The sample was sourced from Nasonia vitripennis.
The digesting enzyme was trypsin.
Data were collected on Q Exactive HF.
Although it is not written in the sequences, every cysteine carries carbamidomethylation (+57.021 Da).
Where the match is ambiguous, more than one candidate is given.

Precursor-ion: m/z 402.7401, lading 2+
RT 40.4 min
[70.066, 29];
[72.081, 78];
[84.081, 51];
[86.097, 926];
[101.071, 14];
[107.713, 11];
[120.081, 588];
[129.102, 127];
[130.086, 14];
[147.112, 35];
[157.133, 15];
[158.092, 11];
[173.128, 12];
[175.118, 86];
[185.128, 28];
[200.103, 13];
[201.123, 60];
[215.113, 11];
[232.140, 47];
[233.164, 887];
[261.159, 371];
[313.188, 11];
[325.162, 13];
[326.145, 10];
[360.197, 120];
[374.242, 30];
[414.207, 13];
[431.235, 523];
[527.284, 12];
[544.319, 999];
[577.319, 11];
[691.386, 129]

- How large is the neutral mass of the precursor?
  That works out to 803.466 Da: (m/z − 1.00728) × 2.

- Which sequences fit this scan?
  LFLAQGR
How sure: 99%

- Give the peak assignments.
  175.118 = y1+, 232.140 = y2+, 360.197 = y3+, 431.235 = y4+, 544.319 = y5+, 691.386 = y6+, 261.159 = b2+, 374.242 = b3+, 158.092 = y1-NH3+, 215.113 = y2-NH3+, 414.207 = y4-NH3+, 233.164 = a2+, 157.133 = int LA-CO, 185.128 = int LA, 200.103 = int AQ, 313.188 = int LAQ, 86.097 = Imm-L/I, 101.071 = Imm-Q, 120.081 = Imm-F

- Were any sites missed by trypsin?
  None were missed.

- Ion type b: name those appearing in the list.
  b2 and b3.

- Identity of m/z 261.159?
  The peak at m/z 261.159 is b2+: the first 2 residues (LF), charge 1+.

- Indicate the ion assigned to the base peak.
  The m/z 544.319 peak is y5+, meaning the last 5 residues (LAQGR), charge 1+.